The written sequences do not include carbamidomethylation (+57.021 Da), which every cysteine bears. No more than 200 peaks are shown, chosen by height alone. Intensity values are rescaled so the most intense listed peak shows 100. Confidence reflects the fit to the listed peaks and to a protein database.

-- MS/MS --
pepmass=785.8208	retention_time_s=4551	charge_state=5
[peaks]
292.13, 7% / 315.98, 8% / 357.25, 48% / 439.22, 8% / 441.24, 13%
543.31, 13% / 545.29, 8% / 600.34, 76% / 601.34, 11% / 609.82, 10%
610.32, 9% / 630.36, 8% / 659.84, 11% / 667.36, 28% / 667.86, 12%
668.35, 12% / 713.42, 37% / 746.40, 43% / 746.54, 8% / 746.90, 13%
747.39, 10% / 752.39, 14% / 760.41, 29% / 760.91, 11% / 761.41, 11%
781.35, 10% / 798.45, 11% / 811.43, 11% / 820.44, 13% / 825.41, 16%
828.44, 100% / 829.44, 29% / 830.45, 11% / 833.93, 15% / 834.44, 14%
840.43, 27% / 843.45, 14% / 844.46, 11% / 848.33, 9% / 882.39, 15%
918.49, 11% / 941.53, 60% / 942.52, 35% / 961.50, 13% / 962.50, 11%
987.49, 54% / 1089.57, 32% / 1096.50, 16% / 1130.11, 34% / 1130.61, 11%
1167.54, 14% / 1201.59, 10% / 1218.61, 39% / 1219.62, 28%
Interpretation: AILDKLHNLNSNWFPAGSKPFIYQEVIDLGGEPIK picked at isotope +1
Match probability: 90%
Other candidates: none
Order not shown by the fragments: A1-N12, P15-V26, G31-E32, P33-K35
Ion assignments: y(8) = 828.44, y(6) = 600.34, y(9) = 941.53, y(3) = 357.25, y(7) = 713.42, y(9) M+1 = 942.52, b(13)^2+ = 760.41, y(8) M+1 = 829.44, b(12)^2+ = 667.36, b(14)-17^2+ = 825.41, b(14)^2+ = 833.93, b(14)^2+ M+1 = 834.44, y(5) = 543.31, internal PAGSK = 441.24, b(12)^2+ M+1 = 667.86, y(6) M+1 = 601.34, b(13)^2+ M+2 = 761.41, b(13)^2+ M+1 = 760.91, y(8) M+2 = 830.45, internal YQ = 292.13

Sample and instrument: Sample organism: Homo sapiens. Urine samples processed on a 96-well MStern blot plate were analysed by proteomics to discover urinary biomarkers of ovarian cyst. Experimental condition: material: urine; method: MStern blot, Q Exactive, 75 min gradient, DDA. Enzyme used for proteolysis: trypsin. MS2 fragmentation method: HCD.